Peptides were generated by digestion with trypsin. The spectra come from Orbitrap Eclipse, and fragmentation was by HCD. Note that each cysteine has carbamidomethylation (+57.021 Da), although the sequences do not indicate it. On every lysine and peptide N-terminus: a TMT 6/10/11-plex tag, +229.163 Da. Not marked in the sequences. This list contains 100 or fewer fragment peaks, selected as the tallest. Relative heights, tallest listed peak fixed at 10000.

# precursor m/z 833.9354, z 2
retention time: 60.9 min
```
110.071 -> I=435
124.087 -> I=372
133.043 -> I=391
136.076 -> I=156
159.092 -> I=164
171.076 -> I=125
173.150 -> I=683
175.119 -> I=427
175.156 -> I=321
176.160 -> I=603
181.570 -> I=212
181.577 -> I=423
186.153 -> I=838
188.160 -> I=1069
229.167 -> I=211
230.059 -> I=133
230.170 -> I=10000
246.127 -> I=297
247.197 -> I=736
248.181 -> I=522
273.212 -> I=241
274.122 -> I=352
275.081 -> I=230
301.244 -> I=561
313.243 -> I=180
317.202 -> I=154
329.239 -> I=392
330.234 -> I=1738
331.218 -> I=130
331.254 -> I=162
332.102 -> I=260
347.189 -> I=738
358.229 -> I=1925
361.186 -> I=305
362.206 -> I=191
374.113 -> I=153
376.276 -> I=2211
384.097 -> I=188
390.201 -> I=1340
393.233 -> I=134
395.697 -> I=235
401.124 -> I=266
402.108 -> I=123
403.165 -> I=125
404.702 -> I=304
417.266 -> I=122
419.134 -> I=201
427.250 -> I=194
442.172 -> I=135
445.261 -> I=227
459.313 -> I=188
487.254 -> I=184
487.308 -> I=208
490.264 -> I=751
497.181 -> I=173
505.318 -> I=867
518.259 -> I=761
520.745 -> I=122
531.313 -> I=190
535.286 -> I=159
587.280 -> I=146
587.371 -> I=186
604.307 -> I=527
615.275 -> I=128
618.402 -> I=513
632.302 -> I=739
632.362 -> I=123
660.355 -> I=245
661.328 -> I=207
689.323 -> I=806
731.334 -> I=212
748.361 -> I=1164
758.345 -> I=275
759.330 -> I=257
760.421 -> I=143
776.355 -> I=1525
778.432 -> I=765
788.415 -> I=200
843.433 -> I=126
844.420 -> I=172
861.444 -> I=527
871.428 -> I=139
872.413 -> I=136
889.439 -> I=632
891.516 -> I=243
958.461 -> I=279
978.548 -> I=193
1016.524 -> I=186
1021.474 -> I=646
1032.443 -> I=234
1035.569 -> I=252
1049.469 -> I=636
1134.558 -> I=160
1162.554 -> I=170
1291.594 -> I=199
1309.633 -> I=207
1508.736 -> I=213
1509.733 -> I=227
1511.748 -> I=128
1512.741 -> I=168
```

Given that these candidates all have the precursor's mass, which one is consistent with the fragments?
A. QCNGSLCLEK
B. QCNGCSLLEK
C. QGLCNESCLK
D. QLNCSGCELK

A, sequence QCNGSLCLEK. b and y ion matches: 17 for A, 13 for B, 5 for C and 8 for D.

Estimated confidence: very high, 99%
Peak identities:
- 230.170: cleaved tag
- 376.276: y1+
- 358.229: b1+
- 330.234: a1+
- 776.355: b5+
- 748.361: a5+
- 505.318: y2+
- 689.323: b4+
- 778.432: y4+
- 518.259: b2+
- 490.264: a2+
- 632.302: b3+
- 1021.474: a7+
- 1049.469: b7+
- 889.439: b6+
- 861.444: a6+
- 604.307: a3+
- 618.402: y3+
- 133.043: immonium C(cam)
- 758.345: b5-H2O+
- 332.102: internal CNG
- 759.330: b5-NH3+
- 1035.569: y7+
- 891.516: y5+
- 1032.443: b7-NH3+
- 487.308: y2-H2O+
- 661.328: a4+
- 1309.633: y9+
- 419.134: internal CNGS
- 1291.594: b9+
- 978.548: y6+
- 1162.554: b8+
- 1134.558: a8+
- 760.421: y4-H2O+
- 871.428: b6-H2O+
- 872.413: b6-NH3+
- 615.275: b3-NH3+
- 403.165: internal CLE